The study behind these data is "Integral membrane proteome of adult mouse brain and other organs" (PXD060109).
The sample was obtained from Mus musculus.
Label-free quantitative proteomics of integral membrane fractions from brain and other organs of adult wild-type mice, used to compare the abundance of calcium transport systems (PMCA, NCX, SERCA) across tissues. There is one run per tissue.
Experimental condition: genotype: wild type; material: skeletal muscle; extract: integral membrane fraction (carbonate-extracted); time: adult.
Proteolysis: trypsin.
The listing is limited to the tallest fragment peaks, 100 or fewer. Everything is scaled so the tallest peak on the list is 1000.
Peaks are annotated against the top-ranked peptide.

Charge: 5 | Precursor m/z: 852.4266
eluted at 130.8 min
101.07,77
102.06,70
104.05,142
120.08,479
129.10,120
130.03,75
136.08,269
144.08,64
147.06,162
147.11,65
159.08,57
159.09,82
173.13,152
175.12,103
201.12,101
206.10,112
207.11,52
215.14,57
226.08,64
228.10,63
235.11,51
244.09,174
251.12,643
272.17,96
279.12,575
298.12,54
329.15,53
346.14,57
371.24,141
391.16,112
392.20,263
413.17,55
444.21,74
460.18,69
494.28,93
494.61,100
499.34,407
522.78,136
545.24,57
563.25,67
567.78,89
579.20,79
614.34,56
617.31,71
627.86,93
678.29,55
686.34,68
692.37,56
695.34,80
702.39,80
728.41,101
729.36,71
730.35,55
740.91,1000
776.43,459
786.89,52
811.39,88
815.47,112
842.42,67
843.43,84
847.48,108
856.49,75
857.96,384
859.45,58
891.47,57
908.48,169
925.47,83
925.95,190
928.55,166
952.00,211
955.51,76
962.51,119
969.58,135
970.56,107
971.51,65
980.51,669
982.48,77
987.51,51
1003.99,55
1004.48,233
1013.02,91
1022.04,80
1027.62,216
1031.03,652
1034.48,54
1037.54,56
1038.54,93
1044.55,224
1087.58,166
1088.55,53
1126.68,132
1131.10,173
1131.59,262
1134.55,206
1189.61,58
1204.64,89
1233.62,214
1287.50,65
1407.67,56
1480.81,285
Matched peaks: Imm-E 102.06; Imm-M 104.05; Imm-F 120.08; Imm-Y 136.08; internal-TG 159.08; internal-SL-CO 173.13; y1 175.12; internal-SL 201.12; internal-FS-CO 207.11; internal-IT 215.14; internal-NE-H2O 226.08; internal-FS 235.11; internal-NE 244.09; a2 251.12; b2 279.12; y3 371.24; internal-NEF 391.16; b3 392.20; internal-PEGE 413.17; internal-SLNE 444.21; y13^3+ 494.28; y13^3+ isotope 494.61; y4 499.34; b10^2+ 567.78; b11^2+ 617.31; y11^2+ 627.86; b12-H2O^2+ 695.34; y6 728.41; y13^2+ 740.91; y14^2+ 776.43; b7 847.48; y7 856.49; y15^2+ 857.96; y16^2+ 908.48; b16^2+ 925.95; y17^2+ 952.00; b8 962.51; y8 969.58; y18-H2O^2+ 971.51; y18^2+ 980.51; y19-H2O^2+ 1022.04; y19^2+ 1031.03; b18-NH3^2+ 1034.48; y20^2+ 1087.58; y21^2+ 1131.10; y21^2+ isotope 1131.59; b10 1134.55; y22^2+ 1204.64; b11 1233.62; b12 1407.67; y13 1480.81
Proposed sequence: MFIIDKVDGDVC[+71.0371]SLNEFSITGSTYAPEGEVLKNDKPVR
Estimated confidence: 0.85
Modifications: propionamide on C12; Elemental formula: C187H297N47O62S2; Error: -0.2 ppm; Explained intensity: 71%; Backbone bonds with an ion: 24 of 37; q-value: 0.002; Protein's organism: Mus musculus; Measured neutral mass: 4257.097 Da; Stretches of unproven order: M1-F2, I4-V7, G9-D10, S13-E16, P26-E27, G28-V30, N33-D34, P36-V37